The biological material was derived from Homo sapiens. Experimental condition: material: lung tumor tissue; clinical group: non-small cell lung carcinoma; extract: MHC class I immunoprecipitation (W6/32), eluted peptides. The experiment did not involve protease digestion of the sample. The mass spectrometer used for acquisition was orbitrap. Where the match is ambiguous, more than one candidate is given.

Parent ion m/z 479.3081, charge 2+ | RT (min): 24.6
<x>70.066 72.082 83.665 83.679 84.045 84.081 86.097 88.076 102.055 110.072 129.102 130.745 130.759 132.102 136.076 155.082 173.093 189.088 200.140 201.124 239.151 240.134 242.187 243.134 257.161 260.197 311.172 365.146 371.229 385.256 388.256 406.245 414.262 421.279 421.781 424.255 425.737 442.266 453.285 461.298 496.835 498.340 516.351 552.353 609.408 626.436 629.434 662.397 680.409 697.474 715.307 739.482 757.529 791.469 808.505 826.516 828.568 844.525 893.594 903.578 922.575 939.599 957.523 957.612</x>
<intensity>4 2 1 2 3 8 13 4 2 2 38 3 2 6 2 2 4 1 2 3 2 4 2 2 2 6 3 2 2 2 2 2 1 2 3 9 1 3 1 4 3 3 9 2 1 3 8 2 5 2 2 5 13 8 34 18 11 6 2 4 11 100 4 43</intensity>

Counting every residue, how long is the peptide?
8 residues.

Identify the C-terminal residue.
Leucine or isoleucine (L/I)

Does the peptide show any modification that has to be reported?
No, nothing to report.

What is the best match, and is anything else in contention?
{"EAKIKQKL": "very strong"}

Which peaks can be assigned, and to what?
84.045,imm(E-H2O)
84.081,imm(K-NH3)
86.097,imm(L/I)
102.055,a1
132.102,y1
173.093,a2
242.187,y2-H2O
260.197,y2
311.172,b3-H2O
371.229,y3-NH3
385.256,internal-KQK
388.256,y3
424.255,b4-H2O
442.266,b4
498.340,y4-H2O
516.351,y4
552.353,b5-H2O
629.434,y5
680.409,b6-H2O
757.529,y6
808.505,b7-H2O
826.516,b7
828.568,y7
957.612,p